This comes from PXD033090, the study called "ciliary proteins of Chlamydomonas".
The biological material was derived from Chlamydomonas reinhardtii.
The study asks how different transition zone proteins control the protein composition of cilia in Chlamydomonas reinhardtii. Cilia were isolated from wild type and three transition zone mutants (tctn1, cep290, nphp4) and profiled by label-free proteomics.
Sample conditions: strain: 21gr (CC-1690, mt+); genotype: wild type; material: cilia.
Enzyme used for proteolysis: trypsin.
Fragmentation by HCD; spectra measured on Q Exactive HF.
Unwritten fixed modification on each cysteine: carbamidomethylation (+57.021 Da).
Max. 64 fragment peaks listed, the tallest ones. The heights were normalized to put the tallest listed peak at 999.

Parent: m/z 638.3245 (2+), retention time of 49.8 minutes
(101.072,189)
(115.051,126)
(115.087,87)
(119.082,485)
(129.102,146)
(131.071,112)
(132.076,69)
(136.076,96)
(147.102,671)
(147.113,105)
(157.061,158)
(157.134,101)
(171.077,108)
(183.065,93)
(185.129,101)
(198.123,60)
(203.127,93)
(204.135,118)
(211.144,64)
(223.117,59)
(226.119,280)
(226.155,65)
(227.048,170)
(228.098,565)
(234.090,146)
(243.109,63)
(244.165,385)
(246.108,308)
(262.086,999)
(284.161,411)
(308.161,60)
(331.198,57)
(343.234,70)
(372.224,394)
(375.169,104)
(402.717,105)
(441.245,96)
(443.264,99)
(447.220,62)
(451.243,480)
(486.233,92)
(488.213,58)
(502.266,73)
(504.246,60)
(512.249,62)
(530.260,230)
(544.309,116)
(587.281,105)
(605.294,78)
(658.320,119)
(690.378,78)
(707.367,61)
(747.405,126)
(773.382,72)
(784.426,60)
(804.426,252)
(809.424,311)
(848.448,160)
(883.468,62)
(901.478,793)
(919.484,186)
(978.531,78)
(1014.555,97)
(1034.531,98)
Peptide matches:
* TCLPPYTAPAGK (0.99)
Modifications: only the fixed ones | Molecular formula: C57H90N14O17S | Calculated monoisotopic mass: 1274.6329 Da | Bond coverage: 9 of 11 | Observed mass: 1274.634 Da | Order not shown by the fragments: T1-C2, P9-A10
Fragment ions: {"129.10": "y1-H2O", "136.08": "imm. Y", "147.11": "y1", "204.14": "y2", "226.12": "internal PAG", "234.09": "a2", "262.09": "b2", "372.22": "y4", "375.17": "b3", "402.72": "y8++", "443.26": "y5", "451.24": "y9++", "530.26": "internal PPYTA", "544.31": "y6", "707.37": "y7", "804.43": "y8", "883.47": "y9-H2O", "901.48": "y9", "1014.56": "y10"}